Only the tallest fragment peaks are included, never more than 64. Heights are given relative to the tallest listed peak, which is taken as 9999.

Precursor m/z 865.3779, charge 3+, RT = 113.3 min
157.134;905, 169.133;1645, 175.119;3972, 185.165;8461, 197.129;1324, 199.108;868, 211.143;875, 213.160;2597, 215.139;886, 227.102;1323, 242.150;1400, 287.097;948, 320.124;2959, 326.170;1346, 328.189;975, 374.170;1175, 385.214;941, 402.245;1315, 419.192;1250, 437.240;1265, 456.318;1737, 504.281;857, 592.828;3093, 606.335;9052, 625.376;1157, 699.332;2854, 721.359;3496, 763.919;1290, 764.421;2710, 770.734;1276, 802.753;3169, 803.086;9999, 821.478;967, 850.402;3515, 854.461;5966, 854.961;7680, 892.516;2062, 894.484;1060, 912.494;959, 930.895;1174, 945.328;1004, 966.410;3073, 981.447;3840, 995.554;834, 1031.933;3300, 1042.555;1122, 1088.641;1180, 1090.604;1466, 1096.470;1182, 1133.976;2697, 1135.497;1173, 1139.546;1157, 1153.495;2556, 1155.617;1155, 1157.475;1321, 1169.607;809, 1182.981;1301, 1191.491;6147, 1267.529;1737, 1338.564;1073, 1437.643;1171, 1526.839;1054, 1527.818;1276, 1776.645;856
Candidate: VIDGFMAQTGDVANGDMEDGFNIR and a sodium ion in place of a proton (+21.982 Da), position not fixed by the fragments
Chance of being right: 90%
Close rivals: none in contention
Measured neutral mass: 2593.112 Da
Explained peaks: 175.119 (y1), 185.165 (a2), 213.160 (b2), 287.097 (internal NGD), 320.124 (internal DGF), 328.189 (b3), 402.245 (y3), 606.335 (y5), 721.359 (y6), 850.402 (y7), 930.895 (y17++), 966.410 (y18++), 981.447 (y8), 1031.933 (y19++), 1096.470 (y9), 1133.976 (y21++), 1153.495 (y10), 1182.981 (y22-NH3++), 1191.491 (y22++), 1267.529 (y11), 1338.564 (y12), 1437.643 (y13)

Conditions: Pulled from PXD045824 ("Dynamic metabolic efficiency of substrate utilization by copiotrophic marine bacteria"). Species in the dataset: Alteromonas macleodii and Ruegeria pomeroyi DSS-3. Experimental condition: strain: DSS-3; material: cells; medium: glucose + acetate. Digested with trypsin. Data were collected on Orbitrap Fusion.